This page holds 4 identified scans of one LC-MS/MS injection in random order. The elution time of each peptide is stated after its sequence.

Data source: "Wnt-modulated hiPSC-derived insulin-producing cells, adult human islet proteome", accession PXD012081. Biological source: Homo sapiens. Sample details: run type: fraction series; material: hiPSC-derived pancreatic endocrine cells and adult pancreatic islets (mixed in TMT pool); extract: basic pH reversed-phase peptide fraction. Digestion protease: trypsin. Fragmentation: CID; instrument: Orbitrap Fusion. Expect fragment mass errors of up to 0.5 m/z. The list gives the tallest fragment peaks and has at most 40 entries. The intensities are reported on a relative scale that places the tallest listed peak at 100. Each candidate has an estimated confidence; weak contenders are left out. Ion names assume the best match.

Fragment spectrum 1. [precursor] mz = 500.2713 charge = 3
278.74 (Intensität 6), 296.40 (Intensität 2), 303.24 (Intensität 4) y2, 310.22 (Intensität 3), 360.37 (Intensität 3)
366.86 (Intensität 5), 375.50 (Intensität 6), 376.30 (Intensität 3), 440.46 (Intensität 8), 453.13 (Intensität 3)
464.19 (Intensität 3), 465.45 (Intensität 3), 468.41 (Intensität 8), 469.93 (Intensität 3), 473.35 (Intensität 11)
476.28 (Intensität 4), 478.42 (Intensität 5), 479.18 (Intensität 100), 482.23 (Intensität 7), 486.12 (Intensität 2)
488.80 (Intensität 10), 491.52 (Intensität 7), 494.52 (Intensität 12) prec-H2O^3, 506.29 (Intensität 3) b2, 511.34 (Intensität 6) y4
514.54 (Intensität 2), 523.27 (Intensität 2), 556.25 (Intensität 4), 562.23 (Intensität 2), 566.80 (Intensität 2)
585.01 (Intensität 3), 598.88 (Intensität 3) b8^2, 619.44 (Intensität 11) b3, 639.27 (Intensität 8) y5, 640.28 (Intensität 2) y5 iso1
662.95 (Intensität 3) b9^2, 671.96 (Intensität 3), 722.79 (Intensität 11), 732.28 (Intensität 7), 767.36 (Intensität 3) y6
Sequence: [+229.1629]-M[+15.9949]ELLQQAHQR, 0.99
RT: 21.0 min

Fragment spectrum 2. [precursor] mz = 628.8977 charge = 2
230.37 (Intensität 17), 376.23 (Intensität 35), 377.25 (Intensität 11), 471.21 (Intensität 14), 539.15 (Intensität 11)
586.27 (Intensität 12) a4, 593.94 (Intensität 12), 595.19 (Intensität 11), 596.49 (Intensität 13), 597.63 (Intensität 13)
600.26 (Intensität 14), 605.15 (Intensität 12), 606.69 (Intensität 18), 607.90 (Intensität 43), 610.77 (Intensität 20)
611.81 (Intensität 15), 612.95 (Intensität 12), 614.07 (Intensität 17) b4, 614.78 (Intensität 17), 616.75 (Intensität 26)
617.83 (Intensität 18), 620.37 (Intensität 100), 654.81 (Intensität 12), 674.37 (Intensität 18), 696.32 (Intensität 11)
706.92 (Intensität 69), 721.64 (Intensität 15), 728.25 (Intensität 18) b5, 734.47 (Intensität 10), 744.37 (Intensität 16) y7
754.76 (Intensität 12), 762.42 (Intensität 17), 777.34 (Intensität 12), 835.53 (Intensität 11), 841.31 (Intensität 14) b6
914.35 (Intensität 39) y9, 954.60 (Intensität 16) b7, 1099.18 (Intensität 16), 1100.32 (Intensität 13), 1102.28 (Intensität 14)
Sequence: [+229.1629]-IGLTNLLGAR, 0.99
RT: 131.1 min

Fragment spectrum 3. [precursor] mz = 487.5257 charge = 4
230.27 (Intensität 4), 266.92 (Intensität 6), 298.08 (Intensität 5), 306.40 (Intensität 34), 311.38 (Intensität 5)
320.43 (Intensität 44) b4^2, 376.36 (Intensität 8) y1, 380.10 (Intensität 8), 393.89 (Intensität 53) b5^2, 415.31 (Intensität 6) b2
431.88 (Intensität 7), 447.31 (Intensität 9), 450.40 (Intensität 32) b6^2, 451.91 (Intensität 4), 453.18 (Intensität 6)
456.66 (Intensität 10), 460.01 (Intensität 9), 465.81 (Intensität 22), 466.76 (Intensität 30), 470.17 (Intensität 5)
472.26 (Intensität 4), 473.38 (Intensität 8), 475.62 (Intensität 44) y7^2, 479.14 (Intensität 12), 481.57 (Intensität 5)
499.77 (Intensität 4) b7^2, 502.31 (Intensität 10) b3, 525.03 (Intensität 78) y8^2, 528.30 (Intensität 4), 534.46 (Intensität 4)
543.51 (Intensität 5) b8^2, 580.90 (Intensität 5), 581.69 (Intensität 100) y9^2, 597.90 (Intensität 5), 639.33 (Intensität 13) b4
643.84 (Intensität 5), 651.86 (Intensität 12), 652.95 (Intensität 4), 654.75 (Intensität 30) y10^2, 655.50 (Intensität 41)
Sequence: [+229.1629]-ANSHFLVSAGSDRK[+229.1629], 0.99
RT: 30.5 min

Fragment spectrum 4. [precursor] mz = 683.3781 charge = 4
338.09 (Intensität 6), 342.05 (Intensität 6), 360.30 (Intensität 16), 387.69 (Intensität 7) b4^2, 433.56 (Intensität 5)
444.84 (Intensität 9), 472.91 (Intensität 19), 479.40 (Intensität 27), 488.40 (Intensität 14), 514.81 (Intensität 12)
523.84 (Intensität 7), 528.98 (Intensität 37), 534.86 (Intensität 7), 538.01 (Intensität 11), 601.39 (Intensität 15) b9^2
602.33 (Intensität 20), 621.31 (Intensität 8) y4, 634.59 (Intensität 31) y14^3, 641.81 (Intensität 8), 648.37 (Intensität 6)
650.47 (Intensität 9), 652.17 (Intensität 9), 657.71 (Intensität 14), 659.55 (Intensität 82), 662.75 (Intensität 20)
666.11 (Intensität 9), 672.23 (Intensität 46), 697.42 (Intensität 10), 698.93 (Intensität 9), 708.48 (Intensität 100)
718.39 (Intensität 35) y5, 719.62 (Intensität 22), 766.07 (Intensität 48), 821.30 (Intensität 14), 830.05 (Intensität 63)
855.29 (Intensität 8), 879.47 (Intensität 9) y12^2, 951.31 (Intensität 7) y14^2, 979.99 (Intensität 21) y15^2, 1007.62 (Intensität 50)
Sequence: [+229.1629]-FHC[+57.0215]VGGSVQDPEK[+229.1629]IPSTGK[+229.1629], 0.95
RT: 59.4 min